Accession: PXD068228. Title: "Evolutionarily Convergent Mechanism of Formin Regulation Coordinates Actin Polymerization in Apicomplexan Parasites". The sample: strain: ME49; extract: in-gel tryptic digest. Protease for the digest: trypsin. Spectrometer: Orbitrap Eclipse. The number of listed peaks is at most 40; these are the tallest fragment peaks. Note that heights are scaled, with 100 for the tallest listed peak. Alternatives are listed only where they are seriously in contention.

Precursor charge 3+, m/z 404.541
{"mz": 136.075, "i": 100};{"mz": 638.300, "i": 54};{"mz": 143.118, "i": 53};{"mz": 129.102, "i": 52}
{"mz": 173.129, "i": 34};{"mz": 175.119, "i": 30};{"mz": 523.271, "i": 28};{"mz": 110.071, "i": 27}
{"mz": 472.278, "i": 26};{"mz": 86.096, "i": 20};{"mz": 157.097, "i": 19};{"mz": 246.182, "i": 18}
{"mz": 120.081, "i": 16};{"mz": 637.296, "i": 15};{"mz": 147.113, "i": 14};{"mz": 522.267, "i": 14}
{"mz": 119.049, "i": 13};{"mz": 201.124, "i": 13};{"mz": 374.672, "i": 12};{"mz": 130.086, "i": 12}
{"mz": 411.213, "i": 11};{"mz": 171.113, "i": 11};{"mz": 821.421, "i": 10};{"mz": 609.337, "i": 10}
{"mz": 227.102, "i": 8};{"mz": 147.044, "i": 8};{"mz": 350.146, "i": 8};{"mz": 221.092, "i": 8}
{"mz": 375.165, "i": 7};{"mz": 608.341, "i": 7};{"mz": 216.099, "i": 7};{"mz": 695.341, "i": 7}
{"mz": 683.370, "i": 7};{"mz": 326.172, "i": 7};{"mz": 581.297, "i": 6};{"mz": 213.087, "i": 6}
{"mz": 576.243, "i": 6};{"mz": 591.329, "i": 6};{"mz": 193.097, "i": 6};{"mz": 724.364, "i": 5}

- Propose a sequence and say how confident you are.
  YGVAPDHPEVK, 0.99

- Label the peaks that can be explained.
    110.071 imm(H)
  129.102 y1-H2O+
  130.086 y1-NH3+
  136.075 imm(Y)
  147.113 y1+
  193.097 a2+
  221.092 b2+
  246.182 y2+
  326.172 PEV internal
  350.146 PDH internal
  411.213 y7++
  472.278 y4+
  576.243 PDHPE internal
  591.329 y5-H2O+
  609.337 y5+
  724.364 y6+
  821.421 y7+

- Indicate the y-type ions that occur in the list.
  y1, y2, y4, y5, y6 and y7.